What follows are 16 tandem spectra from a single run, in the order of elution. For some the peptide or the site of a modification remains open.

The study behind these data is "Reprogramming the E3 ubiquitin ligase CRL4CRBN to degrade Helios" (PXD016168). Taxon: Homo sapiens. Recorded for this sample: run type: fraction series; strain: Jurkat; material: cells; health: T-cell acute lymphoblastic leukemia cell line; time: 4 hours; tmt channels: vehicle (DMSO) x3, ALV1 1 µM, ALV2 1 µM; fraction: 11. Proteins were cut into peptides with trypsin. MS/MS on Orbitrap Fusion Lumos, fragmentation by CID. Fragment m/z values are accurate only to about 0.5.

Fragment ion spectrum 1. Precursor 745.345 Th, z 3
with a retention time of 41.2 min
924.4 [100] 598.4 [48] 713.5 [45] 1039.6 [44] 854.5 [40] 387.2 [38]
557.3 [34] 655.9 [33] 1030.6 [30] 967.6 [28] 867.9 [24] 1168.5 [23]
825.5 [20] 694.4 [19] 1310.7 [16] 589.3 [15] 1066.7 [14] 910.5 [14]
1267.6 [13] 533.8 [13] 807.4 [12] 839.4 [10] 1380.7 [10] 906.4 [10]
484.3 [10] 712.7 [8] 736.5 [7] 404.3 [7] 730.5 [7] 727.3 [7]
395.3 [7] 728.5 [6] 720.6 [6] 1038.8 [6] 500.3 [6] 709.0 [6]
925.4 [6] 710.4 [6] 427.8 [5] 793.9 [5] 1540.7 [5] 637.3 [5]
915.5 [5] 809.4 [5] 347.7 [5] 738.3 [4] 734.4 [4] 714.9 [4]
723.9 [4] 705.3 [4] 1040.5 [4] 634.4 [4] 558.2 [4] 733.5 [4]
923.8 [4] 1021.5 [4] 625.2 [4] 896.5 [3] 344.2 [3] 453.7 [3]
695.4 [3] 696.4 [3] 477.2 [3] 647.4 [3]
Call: (tmt)-SC(cam)C(cam)TSVN(deam)EVIC(cam)HGIPDR (prob. 99%)
Share of listed intensity explained: 78%; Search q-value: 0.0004; Protein: Methionine aminopeptidase 1 (METAP1, P53582)
Peak labels:
387.2	y3
500.3	y4
557.3	y5
694.4	y6
854.5	y7
427.8	y7^2+
967.6	y8
484.3	y8^2+
1066.7	y9
533.8	y9^2+
598.4	y10^2+
1310.7	y11
655.9	y11^2+
477.2	b2
637.3	b3
738.3	b4
825.5	b5
924.4	b6
1039.6	b7
1168.5	b8
1267.6	b9
1380.7	b10
1540.7	b11
839.4	b12^2+
867.9	b13^2+
1030.6	b16^2+
589.3	y10-18^2+
807.4	b5-18
906.4	b6-18
915.5	b14-18^2+
710.4	a4
896.5	a6
558.2	y5 M+1
695.4	y6 M+1
925.4	b6 M+1
1040.5	b7 M+1

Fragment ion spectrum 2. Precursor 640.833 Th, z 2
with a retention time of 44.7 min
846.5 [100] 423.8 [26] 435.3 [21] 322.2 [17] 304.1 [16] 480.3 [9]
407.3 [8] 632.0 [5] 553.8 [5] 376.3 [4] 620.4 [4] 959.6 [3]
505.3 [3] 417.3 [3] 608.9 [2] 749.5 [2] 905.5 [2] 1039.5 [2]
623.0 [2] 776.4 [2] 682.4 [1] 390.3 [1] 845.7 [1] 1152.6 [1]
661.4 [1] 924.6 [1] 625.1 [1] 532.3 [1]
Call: SSFLPEDEK(tmt) (prob. 99%)
Share of listed intensity explained: 94%; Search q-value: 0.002; Protein: Adenosine deaminase (ADA, P00813)
Peak labels:
376.3	y1
505.3	y2
620.4	y3
749.5	y4
846.5	y5
423.8	y5^2+
959.6	y6
480.3	y6^2+
553.8	y7^2+
322.2	b3
435.3	b4
661.4	b6
776.4	b7
905.5	b8
304.1	b3-18
417.3	b4-18
407.3	a4
632.0	precursor-18^2+

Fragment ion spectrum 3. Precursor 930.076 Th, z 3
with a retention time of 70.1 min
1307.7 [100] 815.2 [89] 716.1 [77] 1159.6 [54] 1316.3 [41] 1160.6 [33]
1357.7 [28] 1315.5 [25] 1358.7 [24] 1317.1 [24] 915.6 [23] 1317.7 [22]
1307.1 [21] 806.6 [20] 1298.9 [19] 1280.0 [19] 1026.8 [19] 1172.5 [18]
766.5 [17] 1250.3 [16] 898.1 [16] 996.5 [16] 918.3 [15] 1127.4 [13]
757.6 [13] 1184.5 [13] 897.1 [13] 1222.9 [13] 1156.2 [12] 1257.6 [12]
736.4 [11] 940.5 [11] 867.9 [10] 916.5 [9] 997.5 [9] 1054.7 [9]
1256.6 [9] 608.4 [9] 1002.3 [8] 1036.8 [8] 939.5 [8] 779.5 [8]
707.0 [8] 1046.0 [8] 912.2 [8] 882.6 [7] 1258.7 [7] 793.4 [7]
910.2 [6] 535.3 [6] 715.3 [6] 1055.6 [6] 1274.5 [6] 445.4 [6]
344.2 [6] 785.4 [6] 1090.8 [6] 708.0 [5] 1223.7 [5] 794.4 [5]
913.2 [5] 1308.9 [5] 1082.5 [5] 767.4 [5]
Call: (tmt)-NTYQGFN(deam)GMDRDYGPGSYGGMDR (prob. 90%)
Share of listed intensity explained: 60%; Protein: DBIRD complex subunit ZNF326 (ZNF326, Q5BKZ1)
Peak labels:
535.3	y5
785.4	y7
939.5	y9
996.5	y10
1159.6	y11
1274.5	y12
716.1	y13^2+
1026.8	y19^2+
1172.5	y21^2+
344.2	b1
445.4	b2
608.4	b3
736.4	b4
793.4	b5
940.5	b6
815.2	b12^2+
897.1	b13^2+
1002.3	b16^2+
1046.0	b17^2+
1127.4	b18^2+
1156.2	b19^2+
1184.5	b20^2+
1250.3	b21^2+
1307.7	b22^2+
1257.6	y12-17
707.0	y13-18^2+
806.6	b12-18^2+
1298.9	b22-18^2+
997.5	y10 M+1
1160.6	y11 M+1
1258.7	y12-17 M+1

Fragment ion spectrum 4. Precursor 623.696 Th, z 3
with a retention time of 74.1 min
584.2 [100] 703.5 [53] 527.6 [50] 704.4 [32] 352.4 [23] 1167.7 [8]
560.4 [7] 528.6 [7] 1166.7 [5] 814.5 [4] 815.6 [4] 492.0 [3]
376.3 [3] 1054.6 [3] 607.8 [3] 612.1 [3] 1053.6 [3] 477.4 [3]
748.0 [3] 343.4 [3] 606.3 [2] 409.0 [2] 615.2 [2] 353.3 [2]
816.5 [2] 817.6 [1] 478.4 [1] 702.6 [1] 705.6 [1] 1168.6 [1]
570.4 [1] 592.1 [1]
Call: (tmt)-SVPETAPAAIPETK(tmt) (prob. 90%)
Share of listed intensity explained: 84%; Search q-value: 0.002; Protein: Double-stranded RNA-specific adenosine deaminase (ADAR, P55265)
Peak labels:
376.3	y1
477.4	y2
606.3	y3
703.5	y4
352.4	y4^2+
409.0	y5^2+
814.5	b6
492.0	b8^2+
1053.6	b9
527.6	b9^2+
1166.7	b10
584.2	b10^2+
704.4	y4 M+1

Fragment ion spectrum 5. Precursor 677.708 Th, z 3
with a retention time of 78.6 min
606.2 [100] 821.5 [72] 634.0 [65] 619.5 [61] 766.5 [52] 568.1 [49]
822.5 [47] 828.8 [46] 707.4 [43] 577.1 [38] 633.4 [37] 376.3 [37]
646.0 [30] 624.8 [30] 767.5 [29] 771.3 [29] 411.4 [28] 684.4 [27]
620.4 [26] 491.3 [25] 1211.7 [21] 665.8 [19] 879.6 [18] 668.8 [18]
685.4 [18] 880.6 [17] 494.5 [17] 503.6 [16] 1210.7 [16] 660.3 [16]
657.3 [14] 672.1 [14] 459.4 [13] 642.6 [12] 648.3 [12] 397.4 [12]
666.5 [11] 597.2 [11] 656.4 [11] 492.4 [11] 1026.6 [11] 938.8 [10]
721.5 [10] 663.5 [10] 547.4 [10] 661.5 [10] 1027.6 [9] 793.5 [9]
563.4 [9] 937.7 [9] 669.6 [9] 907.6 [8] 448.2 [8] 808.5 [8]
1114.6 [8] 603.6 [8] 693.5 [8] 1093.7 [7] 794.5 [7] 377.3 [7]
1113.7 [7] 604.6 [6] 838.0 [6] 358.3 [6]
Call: (tmt)-QTPQHPSFLFQDK(tmt) (prob. 99%)
Share of listed intensity explained: 58%; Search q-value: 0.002; Protein: Galectin-3-binding protein (LGALS3BP, Q08380)
Peak labels:
376.3	y1
491.3	y2
619.5	y3
766.5	y4
879.6	y5
1026.6	y6
1113.7	y7
1210.7	y8
606.2	y8^2+
684.4	b4
821.5	b5
411.4	b5^2+
503.6	b7^2+
577.1	b8^2+
633.4	b9^2+
707.4	b10^2+
828.8	b12^2+
494.5	b7-18^2+
656.4	a4
793.5	a5
377.3	y1 M+1
492.4	y2 M+1
620.4	y3 M+1
767.5	y4 M+1
822.5	b5 M+1

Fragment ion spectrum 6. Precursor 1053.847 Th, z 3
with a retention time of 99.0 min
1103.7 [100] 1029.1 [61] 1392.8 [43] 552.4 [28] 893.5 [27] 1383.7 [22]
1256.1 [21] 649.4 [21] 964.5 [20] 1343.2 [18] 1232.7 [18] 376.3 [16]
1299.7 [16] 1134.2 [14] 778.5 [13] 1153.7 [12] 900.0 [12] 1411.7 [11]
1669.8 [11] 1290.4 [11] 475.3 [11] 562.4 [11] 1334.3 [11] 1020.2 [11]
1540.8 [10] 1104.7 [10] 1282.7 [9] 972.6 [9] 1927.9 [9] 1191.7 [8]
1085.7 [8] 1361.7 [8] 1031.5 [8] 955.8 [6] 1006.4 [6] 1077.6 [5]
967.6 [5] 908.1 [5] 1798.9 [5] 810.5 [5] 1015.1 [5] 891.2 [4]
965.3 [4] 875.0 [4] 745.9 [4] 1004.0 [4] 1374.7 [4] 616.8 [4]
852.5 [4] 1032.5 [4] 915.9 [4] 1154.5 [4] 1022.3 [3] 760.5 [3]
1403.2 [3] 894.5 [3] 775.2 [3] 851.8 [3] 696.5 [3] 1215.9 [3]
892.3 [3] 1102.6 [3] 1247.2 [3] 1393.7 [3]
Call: LLQIIDRDGEEEEEEEEPLDESSVK(tmt) (prob. 99%)
Share of listed intensity explained: 89%; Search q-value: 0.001; Protein: Beta-catenin-like protein 1 (CTNNBL1, Q8WYA6)
Peak labels:
376.3	y1
475.3	y2
562.4	y3
649.4	y4
778.5	y5
893.5	y6
1103.7	y8
552.4	y8^2+
1232.7	y9
1361.7	y10
745.9	y11^2+
810.5	y12^2+
875.0	y13^2+
1004.0	y15^2+
1290.4	y20^2+
1403.2	y22^2+
696.5	b6
852.5	b7
967.6	b8
1153.7	b10
1282.7	b11
1411.7	b12
1540.8	b13
1669.8	b14
1798.9	b15
900.0	b15^2+
1927.9	b16
964.5	b16^2+
1029.1	b17^2+
1077.6	b18^2+
1134.2	b19^2+
1191.7	b20^2+
1256.1	b21^2+
1299.7	b22^2+
1343.2	b23^2+
1392.8	b24^2+
760.5	y5-18
1085.7	y8-18
891.2	b15-18^2+
1020.2	b17-18^2+
1247.2	b21-18^2+
1334.3	b23-18^2+
1383.7	b24-18^2+
894.5	y6 M+1
1104.7	y8 M+1

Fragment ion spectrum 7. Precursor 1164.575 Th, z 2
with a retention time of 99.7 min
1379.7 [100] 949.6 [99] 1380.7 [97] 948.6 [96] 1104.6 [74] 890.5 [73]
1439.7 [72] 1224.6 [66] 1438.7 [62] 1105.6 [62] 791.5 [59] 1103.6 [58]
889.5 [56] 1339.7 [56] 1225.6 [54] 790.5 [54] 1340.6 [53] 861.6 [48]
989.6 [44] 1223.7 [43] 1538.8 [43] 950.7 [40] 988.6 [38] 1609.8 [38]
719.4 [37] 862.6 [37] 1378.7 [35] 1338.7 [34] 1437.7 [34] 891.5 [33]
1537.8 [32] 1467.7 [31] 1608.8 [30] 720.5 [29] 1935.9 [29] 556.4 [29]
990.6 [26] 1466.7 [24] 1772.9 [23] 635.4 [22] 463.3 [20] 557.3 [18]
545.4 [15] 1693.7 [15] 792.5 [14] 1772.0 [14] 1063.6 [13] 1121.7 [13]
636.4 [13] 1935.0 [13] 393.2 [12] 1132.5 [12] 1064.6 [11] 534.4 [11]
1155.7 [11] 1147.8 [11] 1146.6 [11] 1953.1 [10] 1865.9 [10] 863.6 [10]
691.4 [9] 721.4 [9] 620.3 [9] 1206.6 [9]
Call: (tmt)-YYYAVVDC(cam)DSPETASK(tmt) with an M+2 precursor (prob. 99%)
Share of listed intensity explained: 30%; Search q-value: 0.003; Protein: ESF1 homolog (ESF1, Q9H501)
Peak labels:
463.3	y2
534.4	y3
635.4	y4
861.6	y6
948.6	y7
1063.6	y8
1223.7	y9
1338.7	y10
1437.7	y11
393.2	b1
556.4	b2
719.4	b3
790.5	b4
889.5	b5
988.6	b6
1103.6	b7
1378.7	b9
1206.6	y9-17
691.4	a3
1064.6	y8 M+1

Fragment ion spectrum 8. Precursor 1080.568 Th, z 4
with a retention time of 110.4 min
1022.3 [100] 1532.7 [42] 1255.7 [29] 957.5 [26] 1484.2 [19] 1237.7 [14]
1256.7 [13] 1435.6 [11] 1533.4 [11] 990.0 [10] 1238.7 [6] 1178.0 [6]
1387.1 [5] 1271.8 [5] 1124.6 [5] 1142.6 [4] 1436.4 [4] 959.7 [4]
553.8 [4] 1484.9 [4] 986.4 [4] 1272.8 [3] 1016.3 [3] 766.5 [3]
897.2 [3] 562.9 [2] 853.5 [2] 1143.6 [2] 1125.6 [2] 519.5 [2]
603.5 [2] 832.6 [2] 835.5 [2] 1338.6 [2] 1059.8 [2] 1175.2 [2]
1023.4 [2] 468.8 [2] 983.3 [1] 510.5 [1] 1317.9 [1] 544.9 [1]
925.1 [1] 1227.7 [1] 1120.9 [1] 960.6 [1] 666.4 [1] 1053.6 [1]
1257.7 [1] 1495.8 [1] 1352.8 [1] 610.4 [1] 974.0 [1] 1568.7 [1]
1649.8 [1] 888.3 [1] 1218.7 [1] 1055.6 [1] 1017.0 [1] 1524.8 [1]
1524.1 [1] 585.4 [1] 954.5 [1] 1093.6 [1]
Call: (tmt)-GQTSYSTTSLPPPPPSHPASQPPLPASHPSQPPVPSLPPR with an M+1 precursor (prob. 65%) or (tmt)-GQTSYSTTSLPPPPPSHPASQ(deam)PPLPASHPSQPPVPSLPPR (prob. 20%) or (tmt)-GQTSYSTTSLPPPPPSHPASQPPLPASHPSQ(deam)PPVPSLPPR (prob. 5%)
Protein: FYN-binding protein 1 (FYB1, O15117)
Peak labels (top candidate):
959.7	y9
986.4	y19^2+
1178.0	y23^2+
1387.1	y27^2+
1435.6	y28^2+
957.5	y28^3+
1484.2	y29^2+
990.0	y29^3+
1532.7	y30^2+
1022.3	y30^3+
766.5	b5
1142.6	b9
1255.7	b10
1124.6	b9-18
960.6	y9 M+1
1125.6	b9-18 M+1
1143.6	b9 M+1
1256.7	b10 M+1

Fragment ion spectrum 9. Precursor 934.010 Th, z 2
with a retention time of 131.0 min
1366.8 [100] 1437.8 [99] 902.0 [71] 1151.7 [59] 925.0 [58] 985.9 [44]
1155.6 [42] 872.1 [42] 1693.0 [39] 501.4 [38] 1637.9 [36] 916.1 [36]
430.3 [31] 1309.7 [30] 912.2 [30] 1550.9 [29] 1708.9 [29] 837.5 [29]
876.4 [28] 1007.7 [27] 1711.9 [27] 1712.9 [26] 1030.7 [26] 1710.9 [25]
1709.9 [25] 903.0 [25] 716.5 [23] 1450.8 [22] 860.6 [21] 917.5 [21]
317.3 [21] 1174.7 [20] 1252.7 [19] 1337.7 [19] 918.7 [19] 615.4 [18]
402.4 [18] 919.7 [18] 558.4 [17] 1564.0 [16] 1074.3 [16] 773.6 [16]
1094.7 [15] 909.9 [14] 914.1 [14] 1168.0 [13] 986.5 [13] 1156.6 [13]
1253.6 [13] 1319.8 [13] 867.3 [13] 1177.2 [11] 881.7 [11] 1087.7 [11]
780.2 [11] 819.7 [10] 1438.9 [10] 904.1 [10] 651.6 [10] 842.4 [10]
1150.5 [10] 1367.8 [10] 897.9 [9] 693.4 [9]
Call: (tmt)-SIAGGTGSGLGSYLLER (prob. 99%)
Share of listed intensity explained: 56%; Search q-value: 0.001
Peak labels:
693.4	y5
837.5	y7
1007.7	y9
1094.7	y10
1151.7	y11
1252.7	y12
1309.7	y13
1366.8	y14
1437.8	y15
1550.9	y16
317.3	b1
430.3	b2
501.4	b3
558.4	b4
615.4	b5
716.5	b6
773.6	b7
860.6	b8
917.5	b9
1030.7	b10
1087.7	b11
1174.7	b12
1337.7	b13
1450.8	b14
1564.0	b15
1693.0	b16
1319.8	b13-18
402.4	a2
925.0	precursor-18^2+
1253.6	y12 M+1
1367.8	y14 M+1
1438.9	y15 M+1

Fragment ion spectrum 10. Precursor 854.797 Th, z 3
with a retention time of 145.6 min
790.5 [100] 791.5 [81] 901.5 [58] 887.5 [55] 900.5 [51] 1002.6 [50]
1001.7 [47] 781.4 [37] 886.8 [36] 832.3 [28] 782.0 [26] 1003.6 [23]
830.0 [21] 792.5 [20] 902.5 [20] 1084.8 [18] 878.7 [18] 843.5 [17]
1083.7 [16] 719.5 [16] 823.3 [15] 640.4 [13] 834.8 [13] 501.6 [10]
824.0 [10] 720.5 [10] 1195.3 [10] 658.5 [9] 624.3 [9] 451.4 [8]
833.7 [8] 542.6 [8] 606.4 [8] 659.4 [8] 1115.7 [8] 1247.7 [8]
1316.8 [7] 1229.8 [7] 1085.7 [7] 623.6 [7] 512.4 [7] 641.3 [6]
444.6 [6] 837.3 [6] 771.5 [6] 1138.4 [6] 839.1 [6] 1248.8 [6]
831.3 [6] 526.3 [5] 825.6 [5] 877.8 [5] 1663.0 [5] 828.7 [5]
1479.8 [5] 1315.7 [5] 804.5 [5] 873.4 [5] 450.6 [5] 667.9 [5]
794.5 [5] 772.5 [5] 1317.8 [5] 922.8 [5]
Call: (tmt)-AGTFIAPPVYSNITPYQSHLR with an M+1 precursor (prob. 85%) or (tmt)-AGTFIAPPVYSN(deam)ITPYQSHLR (prob. 10%) or (tmt)-AGTFIAPPVYSNITPYQ(deam)SHLR (prob. 5%)
Share of listed intensity explained: 41%; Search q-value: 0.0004; Protein: Mitotic deacetylase-associated SANT domain protein (MIDEAS, Q6PJG2)
Peak labels (top candidate):
512.4	y4
640.4	y5
900.5	y7
1001.7	y8
501.6	y8^2+
1315.7	y11
886.8	y15^2+
606.4	b4
719.5	b5
790.5	b6
887.5	b7
1083.7	b9
542.6	b9^2+
624.3	b10^2+
781.4	b13^2+
658.5	y11^2+ or b11-18^2+
641.3	y5 M+1

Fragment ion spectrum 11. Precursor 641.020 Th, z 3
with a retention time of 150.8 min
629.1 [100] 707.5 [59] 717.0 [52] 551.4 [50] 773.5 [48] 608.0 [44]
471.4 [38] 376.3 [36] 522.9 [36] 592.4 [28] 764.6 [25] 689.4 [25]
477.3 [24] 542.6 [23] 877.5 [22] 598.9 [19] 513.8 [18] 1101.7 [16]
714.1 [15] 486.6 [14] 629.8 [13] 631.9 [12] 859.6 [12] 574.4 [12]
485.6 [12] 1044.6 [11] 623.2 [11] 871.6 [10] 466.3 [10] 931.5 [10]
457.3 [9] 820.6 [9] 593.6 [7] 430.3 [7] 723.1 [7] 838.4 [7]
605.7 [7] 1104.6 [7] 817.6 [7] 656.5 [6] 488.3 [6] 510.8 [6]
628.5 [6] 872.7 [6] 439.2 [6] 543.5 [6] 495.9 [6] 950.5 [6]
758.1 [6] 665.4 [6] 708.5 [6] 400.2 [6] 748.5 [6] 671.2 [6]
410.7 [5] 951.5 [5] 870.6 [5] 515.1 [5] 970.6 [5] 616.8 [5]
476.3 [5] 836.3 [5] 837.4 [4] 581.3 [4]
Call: (tmt)-QIW(diox)QNLGLDDTK(tmt) (prob. 90%)
Share of listed intensity explained: 67%; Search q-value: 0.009; Protein: Alanine--tRNA ligase, cytoplasmic (AARS1, P49588)
Peak labels:
376.3	y1
477.3	y2
592.4	y3
707.5	y4
820.6	y5
877.5	y6
439.2	y6^2+
495.9	y7^2+
1104.6	y8
616.8	y9^2+
471.4	b2
817.6	b4
931.5	b5
466.3	b5^2+
1044.6	b6
522.9	b6^2+
1101.7	b7
551.4	b7^2+
608.0	b8^2+
665.4	b9^2+
773.5	b11^2+
574.4	y3-18
717.0	y10-18^2+
513.8	b6-18^2+
542.6	b7-18^2+
598.9	b8-18^2+
714.1	b10-18^2+
764.6	b11-18^2+
689.4	b3 or y4-18
708.5	y4 M+1

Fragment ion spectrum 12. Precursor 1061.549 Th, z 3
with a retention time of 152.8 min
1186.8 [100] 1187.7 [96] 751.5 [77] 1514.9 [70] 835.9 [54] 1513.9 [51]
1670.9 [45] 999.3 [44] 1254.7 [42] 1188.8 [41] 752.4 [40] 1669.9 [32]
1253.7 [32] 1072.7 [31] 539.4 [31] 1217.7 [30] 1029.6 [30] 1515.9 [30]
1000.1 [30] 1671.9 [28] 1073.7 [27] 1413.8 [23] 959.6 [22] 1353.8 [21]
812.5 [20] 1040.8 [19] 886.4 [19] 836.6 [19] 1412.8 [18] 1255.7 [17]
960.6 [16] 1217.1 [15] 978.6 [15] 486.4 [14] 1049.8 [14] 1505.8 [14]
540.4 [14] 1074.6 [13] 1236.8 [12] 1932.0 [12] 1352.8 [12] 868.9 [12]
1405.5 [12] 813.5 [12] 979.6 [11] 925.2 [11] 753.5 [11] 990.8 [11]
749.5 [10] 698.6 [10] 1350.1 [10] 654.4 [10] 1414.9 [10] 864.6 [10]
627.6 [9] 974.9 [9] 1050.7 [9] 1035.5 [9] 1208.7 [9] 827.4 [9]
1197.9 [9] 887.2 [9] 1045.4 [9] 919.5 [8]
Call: (tmt)-QQPTQFINPETPGYVGFANLPN(deam)QVHR (prob. 85%) or (tmt)-QQPTQFINPETPGYVGFANLPNQ(deam)VHR (prob. 10%)
Share of listed intensity explained: 48%; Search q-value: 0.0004; Protein: Septin-2 (SEPTIN2, Q15019)
Peak labels (top candidate):
539.4	y4
654.4	y5
751.5	y6
864.6	y7
978.6	y8
1253.7	y11
627.6	y11^2+
1352.8	y12
1669.9	y15
835.9	y15^2+
886.4	y16^2+
999.3	y18^2+
486.4	b2
812.5	b5
959.6	b6
1072.7	b7
1186.8	b8
1412.8	b10
1513.9	b11
1217.1	b20^2+
1236.8	y11-17
540.4	y4 M+1
752.4	y6 M+1
813.5	b5 M+1
979.6	y8 M+1
1073.7	b7 M+1

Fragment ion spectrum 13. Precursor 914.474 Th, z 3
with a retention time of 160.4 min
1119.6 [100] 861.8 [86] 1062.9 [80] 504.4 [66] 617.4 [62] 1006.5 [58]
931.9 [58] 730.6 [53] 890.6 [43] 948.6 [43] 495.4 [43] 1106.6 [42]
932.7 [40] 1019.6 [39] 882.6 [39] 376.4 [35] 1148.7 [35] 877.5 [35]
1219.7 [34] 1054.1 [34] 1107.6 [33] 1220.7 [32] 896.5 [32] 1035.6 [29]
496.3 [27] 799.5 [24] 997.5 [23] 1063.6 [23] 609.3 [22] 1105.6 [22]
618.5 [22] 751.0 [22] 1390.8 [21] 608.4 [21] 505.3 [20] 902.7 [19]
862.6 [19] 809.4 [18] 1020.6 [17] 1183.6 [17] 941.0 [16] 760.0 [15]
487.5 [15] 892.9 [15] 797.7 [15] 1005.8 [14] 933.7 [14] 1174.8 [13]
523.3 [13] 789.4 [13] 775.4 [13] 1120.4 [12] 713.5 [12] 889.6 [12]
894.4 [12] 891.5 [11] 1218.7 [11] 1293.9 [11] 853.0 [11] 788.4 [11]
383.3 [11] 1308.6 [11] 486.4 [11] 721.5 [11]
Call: (tmt)-QGEYGLASIC(cam)N(deam)GGGGASAMLIQK(tmt) (prob. 90%)
Share of listed intensity explained: 57%; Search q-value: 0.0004; Protein: Acetyl-CoA acetyltransferase, mitochondrial (ACAT1, P24752)
Peak labels:
376.4	y1
504.4	y2
617.4	y3
730.6	y4
932.7	y6
1019.6	y7
797.7	y14^2+
877.5	b6
948.6	b7
1035.6	b8
1148.7	b9
1308.6	b10
941.0	b18^2+
1006.5	b19^2+
1062.9	b20^2+
1119.6	b21^2+
486.4	y2-18
853.0	b16-18^2+
896.5	b17-18^2+
997.5	b19-18^2+
1054.1	b20-18^2+
1174.8	b22-18^2+
861.8	y5 or b16^2+
1183.6	b22^2+ or y22-18^2+
505.3	y2 M+1
618.5	y3 M+1
933.7	y6 M+1
1020.6	y7 M+1

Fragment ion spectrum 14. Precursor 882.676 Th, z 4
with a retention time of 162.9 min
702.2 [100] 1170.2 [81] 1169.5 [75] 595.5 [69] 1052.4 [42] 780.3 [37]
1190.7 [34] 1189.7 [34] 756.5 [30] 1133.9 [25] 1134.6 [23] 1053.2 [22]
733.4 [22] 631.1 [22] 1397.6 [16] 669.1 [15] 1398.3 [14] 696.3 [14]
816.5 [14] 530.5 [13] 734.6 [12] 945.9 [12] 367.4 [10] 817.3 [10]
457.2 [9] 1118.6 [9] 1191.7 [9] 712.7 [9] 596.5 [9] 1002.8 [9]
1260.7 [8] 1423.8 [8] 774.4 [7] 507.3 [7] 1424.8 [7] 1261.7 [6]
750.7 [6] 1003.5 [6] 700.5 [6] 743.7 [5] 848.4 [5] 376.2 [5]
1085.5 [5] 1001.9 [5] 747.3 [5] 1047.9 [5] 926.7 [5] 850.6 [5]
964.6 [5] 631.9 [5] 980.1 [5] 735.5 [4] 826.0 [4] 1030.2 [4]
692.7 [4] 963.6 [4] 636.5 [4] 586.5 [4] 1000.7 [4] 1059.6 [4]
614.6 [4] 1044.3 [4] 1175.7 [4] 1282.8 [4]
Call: (tmt)-AHFIMDDPAGN(deam)SYLQNVYAPEDDPEMK(tmt) with an M+1 precursor (prob. 75%) or (tmt)-AHFIMDDPAGNSYLQNVYAPEDDPEMK(tmt) with an M+2 precursor (prob. 10%)
Peak labels (top candidate):
376.2	y1
507.3	y2
636.5	y3
733.4	y4
367.4	y4^2+
848.4	y5
963.6	y6
1189.7	y8
595.5	y8^2+
1260.7	y9
631.1	y9^2+
1423.8	y10
712.7	y10^2+
1059.6	b7
530.5	b7^2+
700.5	b11^2+
945.9	b15^2+
1002.8	b16^2+
1052.4	b17^2+
1133.9	b18^2+
1169.5	b19^2+
1282.8	b21^2+
1397.6	b23^2+
816.5	b13-18^2+
734.6	y4 M+1
1261.7	y9 M+1
1424.8	y10 M+1

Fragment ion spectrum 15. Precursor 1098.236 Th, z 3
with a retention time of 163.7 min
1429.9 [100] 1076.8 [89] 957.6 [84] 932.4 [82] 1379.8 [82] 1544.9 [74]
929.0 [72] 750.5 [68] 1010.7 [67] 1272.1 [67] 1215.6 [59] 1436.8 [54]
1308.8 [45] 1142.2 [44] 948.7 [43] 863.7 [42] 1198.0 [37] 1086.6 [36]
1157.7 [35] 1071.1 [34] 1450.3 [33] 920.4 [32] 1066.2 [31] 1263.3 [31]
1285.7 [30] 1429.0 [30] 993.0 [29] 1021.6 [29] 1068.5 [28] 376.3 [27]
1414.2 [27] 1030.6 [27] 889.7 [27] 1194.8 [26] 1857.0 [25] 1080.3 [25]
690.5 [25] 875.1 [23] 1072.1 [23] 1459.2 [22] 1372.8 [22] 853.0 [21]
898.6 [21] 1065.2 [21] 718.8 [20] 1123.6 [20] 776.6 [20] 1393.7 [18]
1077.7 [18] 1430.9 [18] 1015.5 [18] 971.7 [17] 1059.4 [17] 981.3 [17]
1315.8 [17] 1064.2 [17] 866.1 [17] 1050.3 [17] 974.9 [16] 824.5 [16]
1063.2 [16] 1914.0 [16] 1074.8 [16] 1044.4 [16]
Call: (tmt)-HVGPGVLSM(ox)ANAGPNTN(deam)GSQFFIC(cam)TIK(tmt) (prob. 98%)
Share of listed intensity explained: 69%; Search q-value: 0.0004; Protein: Peptidyl-prolyl cis-trans isomerase F, mitochondrial (PPIF, P30405)
Peak labels:
376.3	y1
750.5	y4
863.7	y5
1010.7	y6
1157.7	y7
1285.7	y8
1372.8	y9
1429.9	y10
1544.9	y11
1857.0	y14
929.0	y14^2+
1914.0	y15
957.6	y15^2+
993.0	y16^2+
1050.3	y17^2+
1414.2	y25^2+
776.6	b6
889.7	b7
1123.6	b9
1194.8	b10
1379.8	b12
690.5	b12^2+
1436.8	b13
718.8	b13^2+
824.5	b15^2+
875.1	b16^2+
932.4	b17^2+
1068.5	b20^2+
1142.2	b21^2+
1215.6	b22^2+
1272.1	b23^2+
1459.2	b26^2+
866.1	b16-18^2+
1263.3	b23-18^2+
1393.7	b25-18^2+
1450.3	b26-18^2+
1308.8	b11 or y22^2+
1430.9	y10 M+1

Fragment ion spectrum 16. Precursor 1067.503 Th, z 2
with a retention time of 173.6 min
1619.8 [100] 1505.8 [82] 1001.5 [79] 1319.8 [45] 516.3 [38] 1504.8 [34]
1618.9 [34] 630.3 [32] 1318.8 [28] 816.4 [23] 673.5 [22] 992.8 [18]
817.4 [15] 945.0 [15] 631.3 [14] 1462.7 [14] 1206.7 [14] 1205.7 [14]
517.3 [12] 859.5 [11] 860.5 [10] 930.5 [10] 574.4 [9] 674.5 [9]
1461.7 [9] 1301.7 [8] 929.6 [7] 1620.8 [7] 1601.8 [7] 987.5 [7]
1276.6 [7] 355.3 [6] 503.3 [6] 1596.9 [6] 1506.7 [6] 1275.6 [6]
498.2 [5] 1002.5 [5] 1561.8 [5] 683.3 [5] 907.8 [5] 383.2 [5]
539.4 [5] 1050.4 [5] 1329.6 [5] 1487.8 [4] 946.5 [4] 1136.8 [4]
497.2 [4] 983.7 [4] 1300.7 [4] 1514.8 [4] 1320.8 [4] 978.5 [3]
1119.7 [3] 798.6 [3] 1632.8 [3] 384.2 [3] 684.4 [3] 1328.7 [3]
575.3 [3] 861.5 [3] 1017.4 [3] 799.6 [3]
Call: (tmt)-C(cam)IAVGESDGSIWNPDGID (prob. 99%)
Share of listed intensity explained: 41%; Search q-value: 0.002
Peak labels:
516.3	y5
630.3	y6
816.4	y7
929.6	y8
1275.6	y12
1461.7	y14
503.3	b2
574.4	b3
673.5	b4
859.5	b6
946.5	b7
1205.7	b10
1318.8	b11
1504.8	b12
1618.9	b13
498.2	y5-18
798.6	y7-18
1300.7	b11-18
1301.7	b11-17
1487.8	b12-17
1601.8	b13-17
517.3	y5 M+1
575.3	b3 M+1
631.3	y6 M+1
674.5	b4 M+1
817.4	y7 M+1